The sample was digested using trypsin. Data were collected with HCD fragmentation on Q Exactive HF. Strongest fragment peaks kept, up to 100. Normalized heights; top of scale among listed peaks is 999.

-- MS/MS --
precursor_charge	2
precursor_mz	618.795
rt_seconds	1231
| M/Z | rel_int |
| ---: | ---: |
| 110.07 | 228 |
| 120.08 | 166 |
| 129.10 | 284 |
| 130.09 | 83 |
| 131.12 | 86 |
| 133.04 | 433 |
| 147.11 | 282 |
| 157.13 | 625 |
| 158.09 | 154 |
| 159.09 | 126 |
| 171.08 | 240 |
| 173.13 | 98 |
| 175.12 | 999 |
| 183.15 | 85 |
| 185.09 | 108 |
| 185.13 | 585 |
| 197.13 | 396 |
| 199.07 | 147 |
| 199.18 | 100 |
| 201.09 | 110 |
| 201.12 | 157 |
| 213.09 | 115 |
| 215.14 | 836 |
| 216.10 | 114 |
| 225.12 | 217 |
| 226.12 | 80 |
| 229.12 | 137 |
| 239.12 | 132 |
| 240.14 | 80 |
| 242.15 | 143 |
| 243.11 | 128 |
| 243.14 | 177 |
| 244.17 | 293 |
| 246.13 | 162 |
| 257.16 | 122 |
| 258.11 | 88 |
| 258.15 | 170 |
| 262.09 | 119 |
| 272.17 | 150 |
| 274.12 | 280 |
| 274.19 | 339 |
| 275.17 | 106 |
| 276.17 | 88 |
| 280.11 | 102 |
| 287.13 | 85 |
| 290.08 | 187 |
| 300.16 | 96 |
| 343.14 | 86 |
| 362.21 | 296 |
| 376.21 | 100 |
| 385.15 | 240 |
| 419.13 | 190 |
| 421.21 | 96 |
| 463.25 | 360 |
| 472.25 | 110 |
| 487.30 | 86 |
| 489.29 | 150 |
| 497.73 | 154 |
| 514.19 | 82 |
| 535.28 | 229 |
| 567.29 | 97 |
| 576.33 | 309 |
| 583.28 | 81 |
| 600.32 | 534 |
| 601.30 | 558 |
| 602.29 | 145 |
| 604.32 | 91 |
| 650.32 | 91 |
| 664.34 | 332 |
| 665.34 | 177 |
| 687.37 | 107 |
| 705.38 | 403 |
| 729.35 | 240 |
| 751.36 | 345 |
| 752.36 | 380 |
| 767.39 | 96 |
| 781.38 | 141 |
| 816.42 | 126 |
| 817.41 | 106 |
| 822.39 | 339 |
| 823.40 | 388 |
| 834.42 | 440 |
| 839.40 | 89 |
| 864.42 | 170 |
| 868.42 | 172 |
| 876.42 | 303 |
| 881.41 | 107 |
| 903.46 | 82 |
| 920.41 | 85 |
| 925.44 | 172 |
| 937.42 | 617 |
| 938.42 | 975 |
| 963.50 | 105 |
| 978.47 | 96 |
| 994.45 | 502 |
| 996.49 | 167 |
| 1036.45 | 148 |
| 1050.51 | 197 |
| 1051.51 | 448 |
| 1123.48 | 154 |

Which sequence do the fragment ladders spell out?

The 2+ precursor at m/z 618.795 corresponds to a neutral mass of 1235.575 Da.

y ions: C-terminus first, starting mass water plus a proton (19.018):
y1 147.11: +128.09 = K
y2 275.17: +128.06 = Q
y3 362.21: +87.04 = S
y4 463.25: +101.04 = T
y5 576.33: +113.08 = L/I
y6 705.38: +129.05 = E
y7 834.42: +129.04 = E
y8 994.45: +160.03 = C(+57.02)
What is left from the last y ion to MH+: 242.13 = possibly E + L/I, or K + N (order not shown)

Putting the steps together: <242.13>C[+57.0215]EELTSQK. This is not a full sequence. Any L could be I.

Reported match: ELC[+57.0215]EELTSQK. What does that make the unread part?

Gap 242.13 -> EL (242.127)
The whole peptide comes to 1235.570 Da, against 1235.575 measured.

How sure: 99%
Annotated peaks: 129.10 -> y1-H2O, 130.09 -> y1-NH3, 133.04 -> imm(C(cam)), 147.11 -> y1, 215.14 -> a2, 225.12 -> b2-H2O, 243.14 -> b2, 257.16 -> y2-H2O, 258.15 -> y2-NH3, 275.17 -> y2, 362.21 -> y3, 385.15 -> b3-H2O, 419.13 -> internal-C[+57.0215]EE, 463.25 -> y4, 497.73 -> y8(2+), 514.19 -> b4-H2O, 576.33 -> y5, 687.37 -> y6-H2O, 705.38 -> y6, 816.42 -> y7-H2O, 817.41 -> y7-NH3, 834.42 -> y7, 994.45 -> y8